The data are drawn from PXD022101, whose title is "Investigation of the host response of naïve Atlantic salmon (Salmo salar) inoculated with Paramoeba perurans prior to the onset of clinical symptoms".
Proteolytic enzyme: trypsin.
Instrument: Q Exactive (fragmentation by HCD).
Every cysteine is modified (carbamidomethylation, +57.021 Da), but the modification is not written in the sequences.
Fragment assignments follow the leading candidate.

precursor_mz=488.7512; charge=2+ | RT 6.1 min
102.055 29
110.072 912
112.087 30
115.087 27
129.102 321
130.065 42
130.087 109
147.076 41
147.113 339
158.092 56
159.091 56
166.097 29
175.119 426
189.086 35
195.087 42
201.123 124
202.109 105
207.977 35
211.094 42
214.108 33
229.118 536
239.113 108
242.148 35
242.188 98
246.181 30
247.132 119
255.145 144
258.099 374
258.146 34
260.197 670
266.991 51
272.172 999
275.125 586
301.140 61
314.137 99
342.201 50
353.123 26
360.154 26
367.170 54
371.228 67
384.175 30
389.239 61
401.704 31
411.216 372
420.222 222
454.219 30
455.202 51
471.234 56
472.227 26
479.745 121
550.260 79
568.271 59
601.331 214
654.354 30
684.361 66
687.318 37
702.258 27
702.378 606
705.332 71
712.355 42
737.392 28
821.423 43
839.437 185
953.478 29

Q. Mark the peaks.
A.
175.12 → y1 +R
272.17 → y2 +P
601.33 → y5 +SLE
702.38 → y6 +T
839.44 → y7 +H
420.22 → y7(2+)
275.13 → b2 +HH
705.33 → b6
158.09 → y1-17
255.15 → y2-17
684.36 → y6-18
821.42 → y7-18
411.22 → y7-18(2+)
687.32 → b6-18
247.13 → a2
479.75 → p-18(2+)
189.09 → int. TS
201.12 → int. SL
239.11 → int. HT
102.06 → imm(E)
110.07 → imm(H)
112.09 → imm(R-17)

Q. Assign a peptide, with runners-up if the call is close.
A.
* HHTSLEPR (confidence 99%)

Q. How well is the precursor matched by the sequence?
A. Referenced to the computed m/z of 488.7516, the error is -0.8 ppm.

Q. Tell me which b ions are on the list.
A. b2 and b6.